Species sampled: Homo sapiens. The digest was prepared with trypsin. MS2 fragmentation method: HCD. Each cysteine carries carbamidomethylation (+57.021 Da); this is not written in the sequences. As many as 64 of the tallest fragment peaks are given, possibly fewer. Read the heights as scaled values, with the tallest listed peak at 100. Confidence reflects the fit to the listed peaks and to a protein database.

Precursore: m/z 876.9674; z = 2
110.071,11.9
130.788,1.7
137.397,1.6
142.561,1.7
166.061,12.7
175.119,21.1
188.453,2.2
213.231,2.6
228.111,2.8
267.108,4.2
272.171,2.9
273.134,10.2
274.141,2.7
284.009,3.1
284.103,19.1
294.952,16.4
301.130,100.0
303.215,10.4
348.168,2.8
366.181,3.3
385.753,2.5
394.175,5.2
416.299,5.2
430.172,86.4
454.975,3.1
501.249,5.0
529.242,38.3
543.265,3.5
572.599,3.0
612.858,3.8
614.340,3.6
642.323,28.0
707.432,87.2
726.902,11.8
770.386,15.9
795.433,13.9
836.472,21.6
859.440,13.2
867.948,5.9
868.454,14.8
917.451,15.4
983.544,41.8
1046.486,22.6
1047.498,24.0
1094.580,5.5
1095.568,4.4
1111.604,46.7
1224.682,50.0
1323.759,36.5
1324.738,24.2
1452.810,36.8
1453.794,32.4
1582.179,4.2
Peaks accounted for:
m/z 175.119: y1 +R
m/z 303.215: y2 +K
m/z 416.299: y3 +I
m/z 707.432: y6 +PGH
m/z 836.472: y7 +E
m/z 983.544: y8 +F
m/z 1111.604: y9 +Q
m/z 1224.682: y10 +L
m/z 1323.759: y11 +V
m/z 1452.810: y12 +E
m/z 726.902: y12++
m/z 795.433: y13++ +H
m/z 301.130: b2 +YH
m/z 430.172: b3 +E
m/z 529.242: b4 +V
m/z 642.323: b5 +L
m/z 770.386: b6 +Q
m/z 917.451: b7 +F
m/z 1046.486: b8 +E
m/z 1094.580: y9-NH3
m/z 273.134: a2
m/z 501.249: a4
m/z 867.948: parent-H2O++
m/z 868.454: parent-NH3++
m/z 267.108: int(HE)
m/z 110.071: imm H
m/z 1047.498: b8 isotope
Peptide candidates:
  YHEVLQFEPGHIKR [99%]
Mods: none; Mass error: +5.4 ppm; Explained intensity: 81%; Bond coverage: 11 of 13; Protein match: Platelet-derived growth factor D (PDGFD, Q9GZP0); Residues: 327-340; Organism: Homo sapiens; Precursor neutral mass: 1751.920 Da; Residues the ladder does not order: P9-H11